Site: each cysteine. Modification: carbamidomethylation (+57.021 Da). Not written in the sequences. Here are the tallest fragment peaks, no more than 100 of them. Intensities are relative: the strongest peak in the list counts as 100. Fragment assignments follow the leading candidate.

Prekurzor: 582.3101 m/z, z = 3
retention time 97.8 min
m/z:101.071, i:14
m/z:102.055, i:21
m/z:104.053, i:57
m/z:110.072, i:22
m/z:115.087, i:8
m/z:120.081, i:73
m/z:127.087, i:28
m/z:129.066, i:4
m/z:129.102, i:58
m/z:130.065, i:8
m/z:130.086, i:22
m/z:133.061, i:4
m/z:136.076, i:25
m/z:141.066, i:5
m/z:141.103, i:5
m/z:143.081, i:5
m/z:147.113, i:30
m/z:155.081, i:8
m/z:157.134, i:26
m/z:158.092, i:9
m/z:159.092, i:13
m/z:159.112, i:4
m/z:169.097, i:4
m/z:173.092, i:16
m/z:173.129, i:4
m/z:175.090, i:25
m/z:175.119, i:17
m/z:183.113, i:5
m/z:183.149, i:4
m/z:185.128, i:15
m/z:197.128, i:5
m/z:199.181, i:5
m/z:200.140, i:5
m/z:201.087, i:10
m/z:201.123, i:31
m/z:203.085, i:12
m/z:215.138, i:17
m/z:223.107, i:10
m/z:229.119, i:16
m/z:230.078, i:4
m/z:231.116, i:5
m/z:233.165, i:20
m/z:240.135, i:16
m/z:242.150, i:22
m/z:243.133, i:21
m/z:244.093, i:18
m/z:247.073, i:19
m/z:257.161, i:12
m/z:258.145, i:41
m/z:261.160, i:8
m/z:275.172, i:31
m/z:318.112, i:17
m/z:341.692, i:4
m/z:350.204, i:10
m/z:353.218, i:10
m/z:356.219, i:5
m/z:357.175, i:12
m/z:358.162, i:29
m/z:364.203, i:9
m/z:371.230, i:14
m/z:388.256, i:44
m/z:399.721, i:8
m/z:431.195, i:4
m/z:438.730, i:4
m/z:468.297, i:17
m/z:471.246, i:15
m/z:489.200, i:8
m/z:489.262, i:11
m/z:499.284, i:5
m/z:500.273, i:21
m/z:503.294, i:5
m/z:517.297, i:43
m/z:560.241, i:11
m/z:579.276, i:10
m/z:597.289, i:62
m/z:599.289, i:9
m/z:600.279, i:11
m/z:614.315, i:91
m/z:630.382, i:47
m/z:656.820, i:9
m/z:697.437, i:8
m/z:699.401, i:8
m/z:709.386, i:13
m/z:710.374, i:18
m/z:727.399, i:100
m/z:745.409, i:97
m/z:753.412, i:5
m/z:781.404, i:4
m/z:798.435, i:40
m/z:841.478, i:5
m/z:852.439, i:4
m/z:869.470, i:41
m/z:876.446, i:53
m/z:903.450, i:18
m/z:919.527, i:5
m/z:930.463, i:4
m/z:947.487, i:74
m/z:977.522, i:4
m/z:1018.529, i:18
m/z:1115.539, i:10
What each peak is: 101.07: imm. Q; 102.06: imm. E; 104.05: imm. M; 115.09: internal AA-28; 129.10: y1-18; 130.09: y1-17; 143.08: internal AA; 147.11: y1; 157.13: internal LA-28; 175.09: internal AM-28; 185.13: internal LA; 201.12: internal DL-28; 203.09: internal AM; 215.14: internal EL-28; 229.12: internal DL; 240.14: b2-18; 242.15: internal LQ; 243.13: internal EL; 244.09: internal EN; 247.07: internal MD; 257.16: y2-18; 258.15: b2; 275.17: y2; 318.11: internal AMD; 353.22: b3-18; 356.22: internal LEL; 357.18: internal LEN; 358.16: internal DLE; 364.20: b6^2; 371.23: b3; 388.26: y3; 399.72: b7^2; 431.20: internal AMDL; 438.73: y7^2; 471.25: internal DLEL; 489.20: internal MDLE; 499.28: y4-18; 500.27: b4; 517.30: y4; 597.29: b5-17; 614.32: b5; 630.38: y5; 699.40: a6; 709.39: b6-18; 710.37: b6-17; 727.40: b6; 745.41: y6; 781.40: b7-17; 798.44: b7; 841.48: a8; 852.44: b8-17; 869.47: b8; 876.45: y7; 930.46: y8-17; 947.49: y8; 1018.53: y9; 1115.54: b10
Best match: KELENLAAMDLELQK
Probability: 99%
Mods: none
Elemental formula: C75H129N19O26S
Monoisotopic mass: 1743.9077 Da
Error: +0.4 ppm
Protein: Secretogranin-1 (CHGB, P05060)
Location: 654-668
Organism: Homo sapiens
Measured neutral mass: 1743.908 Da
Order taken from the database: K1-E2

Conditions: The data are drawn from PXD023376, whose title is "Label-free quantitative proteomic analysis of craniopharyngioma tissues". Source species: Homo sapiens. The proteins underwent trypsin digestion. Tandem mass spectra were obtained on Q Exactive Plus by means of HCD fragmentation.